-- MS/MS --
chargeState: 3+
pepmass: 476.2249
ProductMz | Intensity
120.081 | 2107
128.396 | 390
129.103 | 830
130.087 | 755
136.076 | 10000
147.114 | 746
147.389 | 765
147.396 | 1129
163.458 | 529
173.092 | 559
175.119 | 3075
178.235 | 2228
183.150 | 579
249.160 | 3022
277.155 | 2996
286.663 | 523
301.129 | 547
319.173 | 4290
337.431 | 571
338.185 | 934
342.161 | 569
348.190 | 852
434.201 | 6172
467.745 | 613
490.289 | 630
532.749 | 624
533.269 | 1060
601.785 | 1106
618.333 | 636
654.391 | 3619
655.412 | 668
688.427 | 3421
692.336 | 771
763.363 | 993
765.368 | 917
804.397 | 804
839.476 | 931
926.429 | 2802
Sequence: YSIHYTEVDSGR, 99%
Mods: none; Calculated monoisotopic mass: 1425.6525 Da; Explained intensity: 48%; Bonds covered: 7 of 11; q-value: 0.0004; Species: Trichoplusia ni; Precursor neutral mass: 1425.653 Da; Stretches of unproven order: Y1-H4, S10-G11
Peak identities: y1 = 175.119; y3 = 319.173; y4 = 434.201; y5 = 533.269; y7 = 763.363; y8 = 926.429; b6 = 765.368; int(HY) = 301.129; int(SIH) = 338.185; immonium Y = 136.076

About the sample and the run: The study's record names Spodoptera frugiperda and Trichoplusia ni. Sample details: strain: High Five; material: cells; extract: tryptic peptides, high pH reversed-phase prefractionated; method: MaxQuant Andromeda peak list, HCD FTMS. For digestion, trypsin was used. These are deconvoluted peaks, so an ion of higher charge, the precursor included, can appear at its 1+ m/z.